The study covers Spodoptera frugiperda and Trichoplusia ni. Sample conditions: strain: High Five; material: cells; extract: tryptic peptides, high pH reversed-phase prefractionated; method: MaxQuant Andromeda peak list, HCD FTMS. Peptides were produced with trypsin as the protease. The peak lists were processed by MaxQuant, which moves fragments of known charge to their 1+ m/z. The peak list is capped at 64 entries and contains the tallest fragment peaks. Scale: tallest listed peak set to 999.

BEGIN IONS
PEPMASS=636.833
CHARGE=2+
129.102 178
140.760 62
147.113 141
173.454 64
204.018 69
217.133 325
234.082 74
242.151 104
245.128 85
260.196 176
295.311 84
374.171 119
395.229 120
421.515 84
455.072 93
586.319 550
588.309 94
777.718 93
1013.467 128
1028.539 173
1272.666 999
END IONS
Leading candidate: PFENAKPNDIK, high
PTMs: none; Explained intensity: 78%; Cleavages seen: 6 of 10; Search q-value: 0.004; Protein's organism: Trichoplusia ni; Observed mass: 1271.651 Da
Peak identities: 147.11 (y1), 260.20 (y2), 586.32 (y5), 1028.54 (y9), 588.31 (y10^2), 245.13 (b2), 374.17 (b3), 1013.47 (b9), 129.10 (y1-H2O), 217.13 (a2), 1272.67 (p)